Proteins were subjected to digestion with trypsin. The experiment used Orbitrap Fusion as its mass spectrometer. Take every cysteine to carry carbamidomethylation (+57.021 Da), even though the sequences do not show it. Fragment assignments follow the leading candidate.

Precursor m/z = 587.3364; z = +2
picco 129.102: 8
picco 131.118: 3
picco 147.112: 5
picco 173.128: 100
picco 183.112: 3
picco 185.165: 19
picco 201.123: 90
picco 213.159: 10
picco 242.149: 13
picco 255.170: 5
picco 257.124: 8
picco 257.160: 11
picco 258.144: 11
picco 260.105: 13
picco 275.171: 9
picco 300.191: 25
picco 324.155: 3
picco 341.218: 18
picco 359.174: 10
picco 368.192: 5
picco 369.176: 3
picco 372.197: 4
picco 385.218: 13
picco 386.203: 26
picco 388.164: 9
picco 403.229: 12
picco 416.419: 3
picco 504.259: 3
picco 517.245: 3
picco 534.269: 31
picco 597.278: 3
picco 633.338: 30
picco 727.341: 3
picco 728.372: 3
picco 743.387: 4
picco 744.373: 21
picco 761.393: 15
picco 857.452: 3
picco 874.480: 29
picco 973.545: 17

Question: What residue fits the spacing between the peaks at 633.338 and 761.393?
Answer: The residue matching the gap of 128.055 is glutamine (Q), residue mass 128.059.

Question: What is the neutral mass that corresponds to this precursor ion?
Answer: Evaluating 2 × (m/z − 1.00728) gives 1172.658 Da.

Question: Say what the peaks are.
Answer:
147.112	y1
275.171	y2
403.229	y3
534.269	y4
633.338	y5
761.393	y6
874.480	y7
973.545	y8
201.123	b2
300.191	b3
129.102	y1-H2O
257.160	y2-H2O
258.144	y2-NH3
385.218	y3-H2O
386.203	y3-NH3
517.245	y4-NH3
744.373	y6-NH3
857.452	y7-NH3
183.112	b2-H2O
173.128	a2
185.165	internal LV-CO
213.159	internal LV
242.149	internal LQ
257.124	internal QQ
260.105	internal MQ
341.218	internal VLQ
359.174	internal QVM
388.164	internal MQQ

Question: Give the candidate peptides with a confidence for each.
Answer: SLVLQVMQQK
Confidence: very high
Other contenders: none in contention